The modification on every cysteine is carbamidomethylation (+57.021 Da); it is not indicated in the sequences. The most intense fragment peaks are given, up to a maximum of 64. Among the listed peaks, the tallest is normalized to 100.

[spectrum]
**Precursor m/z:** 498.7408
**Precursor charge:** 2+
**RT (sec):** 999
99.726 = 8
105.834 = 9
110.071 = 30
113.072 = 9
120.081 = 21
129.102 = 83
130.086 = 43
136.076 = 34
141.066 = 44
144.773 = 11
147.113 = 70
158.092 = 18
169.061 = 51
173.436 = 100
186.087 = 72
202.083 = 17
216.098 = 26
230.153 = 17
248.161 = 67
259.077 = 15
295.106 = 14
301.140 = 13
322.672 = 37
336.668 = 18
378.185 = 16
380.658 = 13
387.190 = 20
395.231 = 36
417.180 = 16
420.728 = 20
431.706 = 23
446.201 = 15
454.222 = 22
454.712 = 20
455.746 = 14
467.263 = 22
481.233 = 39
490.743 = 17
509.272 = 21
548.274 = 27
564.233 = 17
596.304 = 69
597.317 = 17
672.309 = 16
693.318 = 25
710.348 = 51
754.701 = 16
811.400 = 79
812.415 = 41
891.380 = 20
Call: ANTNSNFTK (firm, 99%)
PTMs: none | Chemical formula: C41H65N13O16 | Calculated monoisotopic mass: 995.4672 Da | Precursor mass error: -0.2 ppm | Share of listed intensity explained: 53% | Bond coverage: 7 of 8 | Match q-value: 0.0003 | Source protein: Autotransporter beta-domain protein (HMPREF0397_1762, D5REX7) | Species: Fusobacterium nucleatum | Measured neutral mass: 995.467 Da | Stretches of unproven order: A1-N2
Identified fragments:
| m/z | ion |
|---|---|
| 120.081 | immonium F |
| 129.102 | y1-H2O |
| 130.086 | y1-NH3 |
| 147.113 | y1 |
| 158.092 | a2 |
| 169.061 | b2-NH3 |
| 186.087 | b2 |
| 202.083 | internal-NS |
| 216.098 | internal-NT |
| 230.153 | y2-H2O |
| 248.161 | y2 |
| 395.231 | y3 |
| 454.222 | y8-H2O++ |
| 454.712 | y8-NH3++ |
| 509.272 | y4 |
| 596.304 | y5 |
| 693.318 | y6-NH3 |
| 710.348 | y6 |
| 811.400 | y7 |

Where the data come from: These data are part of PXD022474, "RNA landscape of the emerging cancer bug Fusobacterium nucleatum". Sample origin: Fusobacterium nucleatum subsp. nucleatum ATCC 23726. Conditions of this sample: strain: ATCC 23726. Digestion was done with trypsin. Instrument and fragmentation method: Orbitrap Fusion, HCD.